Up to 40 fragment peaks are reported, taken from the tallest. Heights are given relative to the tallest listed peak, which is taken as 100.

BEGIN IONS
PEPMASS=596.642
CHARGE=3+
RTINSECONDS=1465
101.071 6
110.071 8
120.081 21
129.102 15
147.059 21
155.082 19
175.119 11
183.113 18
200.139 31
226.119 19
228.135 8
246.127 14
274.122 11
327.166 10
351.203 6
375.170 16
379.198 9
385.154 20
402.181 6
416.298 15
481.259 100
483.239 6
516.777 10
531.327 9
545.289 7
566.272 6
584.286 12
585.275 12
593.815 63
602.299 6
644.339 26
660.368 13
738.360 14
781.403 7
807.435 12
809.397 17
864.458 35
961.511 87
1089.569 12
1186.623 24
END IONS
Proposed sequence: QVC(pam)VTPGAPGFEDKIR (prob. 90%)
Modified residues: propionamide on C3
Calculated monoisotopic mass: 1786.9036 Da
Share of listed intensity explained: 88%
Protein: Peptidase M42 family protein (Amuc_0867, B2UQG5)
Position in protein: 8-23
Ions assigned: y8++ 481.259 | y8 961.511 | y11++ 593.815 | y7 864.458 | a2 200.139 | y12++ 644.339 | y11 1186.623 | Imm-F 120.081 | b3-NH3 385.154 | internal PG 155.082 | internal PGA 226.119 | b8-H2O 809.397 | internal C(pam)VT 375.170 | y3 416.298 | b7-H2O 738.360 | internal VC(pam)-CO 246.127 | y5 660.368 | b5-NH3 585.275 | b5-H2O 584.286 | y10 1089.569 | y6 807.435 | internal VC(pam) 274.122 | y1 175.119 | internal TPGA 327.166 | y9++ 516.777 | y4 531.327 | b2 228.135 | y10++ 545.289 | a1 101.071 | b5 602.299 | b3 402.181 | b4-H2O 483.239

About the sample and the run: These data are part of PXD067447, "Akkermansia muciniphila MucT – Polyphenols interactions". The sample analysed here came from Akkermansia muciniphila ATCC BAA-835. The sample: strain: MucT (ATCC BAA-835); material: cells; medium: basal medium; treatment: vehicle control; time: 12 h. Proteolysis was carried out with trypsin. Instrument and fragmentation method: Orbitrap Exploris 480, HCD.